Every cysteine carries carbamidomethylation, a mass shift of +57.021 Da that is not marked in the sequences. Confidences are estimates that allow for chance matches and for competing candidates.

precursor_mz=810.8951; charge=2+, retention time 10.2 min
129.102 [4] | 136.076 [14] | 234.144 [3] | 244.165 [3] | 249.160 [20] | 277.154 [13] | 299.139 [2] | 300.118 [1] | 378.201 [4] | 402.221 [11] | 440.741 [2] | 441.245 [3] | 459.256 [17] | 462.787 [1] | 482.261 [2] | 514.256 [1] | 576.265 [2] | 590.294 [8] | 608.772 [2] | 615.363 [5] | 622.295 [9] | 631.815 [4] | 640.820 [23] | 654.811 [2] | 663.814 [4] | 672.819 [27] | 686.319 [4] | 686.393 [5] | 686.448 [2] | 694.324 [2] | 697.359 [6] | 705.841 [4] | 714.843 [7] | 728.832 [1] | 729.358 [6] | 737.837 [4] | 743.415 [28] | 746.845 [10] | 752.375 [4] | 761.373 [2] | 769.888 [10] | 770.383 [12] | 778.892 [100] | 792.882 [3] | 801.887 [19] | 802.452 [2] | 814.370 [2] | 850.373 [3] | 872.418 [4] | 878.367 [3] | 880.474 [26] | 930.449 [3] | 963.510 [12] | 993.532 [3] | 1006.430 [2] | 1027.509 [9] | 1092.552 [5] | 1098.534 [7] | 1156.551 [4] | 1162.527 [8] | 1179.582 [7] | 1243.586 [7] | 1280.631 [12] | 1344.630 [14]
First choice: YLTSEM[+15.9949]HGARPGASK, probability 99%
Modified residues: oxidation on M6
Elemental formula: C68H109N21O23S
Monoisotopic mass: 1619.7726 Da
Precursor error: +1.9 ppm
Share of listed intensity explained: 82%
Backbone bonds with an ion: 12 of 14
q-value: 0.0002
Neutral mass: 1619.776 Da
Order not fixed by the main ion series: P11-A13
Peak labels: [(129.102, "y1-H2O"), (136.076, "Y immonium"), (234.144, "y2"), (249.160, "a2"), (277.154, "b2"), (378.201, "b3"), (440.741, "y9++"), (441.245, "y5-H2O"), (459.256, "y5"), (482.261, "y10-CH4SO++"), (514.256, "y10++"), (576.265, "b5-H2O"), (590.294, "y12-CH4SO++"), (622.295, "y12++"), (640.820, "y13-CH4SO++"), (663.814, "y13-H2O++"), (672.819, "y13++"), (686.393, "y7"), (694.324, "b13++"), (697.359, "y14-CH4SO++"), (728.832, "b14-H2O++"), (729.358, "y14++"), (737.837, "b14++"), (743.415, "y8"), (778.892, "parent-CH4SO++"), (801.887, "parent-H2O++"), (814.370, "b7-CH4SO"), (850.373, "a7"), (878.367, "b7"), (880.474, "y9"), (963.510, "y10-CH4SO"), (1006.430, "b9"), (1027.509, "y10"), (1092.552, "y11-CH4SO"), (1098.534, "b10-CH4SO"), (1156.551, "y11"), (1162.527, "b10"), (1179.582, "y12-CH4SO"), (1243.586, "y12"), (1280.631, "y13-CH4SO"), (1344.630, "y13")]

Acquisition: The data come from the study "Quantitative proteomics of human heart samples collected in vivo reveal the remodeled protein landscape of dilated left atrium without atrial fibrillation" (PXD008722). Sample: Homo sapiens. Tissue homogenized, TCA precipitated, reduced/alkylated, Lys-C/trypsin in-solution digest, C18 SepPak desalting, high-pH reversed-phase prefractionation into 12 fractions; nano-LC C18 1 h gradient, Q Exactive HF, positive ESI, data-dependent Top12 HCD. Sample conditions: material: right atrium biopsy; clinical group: mitral valve regurgitation; fraction: 1. The protease used was trypsin. Fragmentation type: HCD.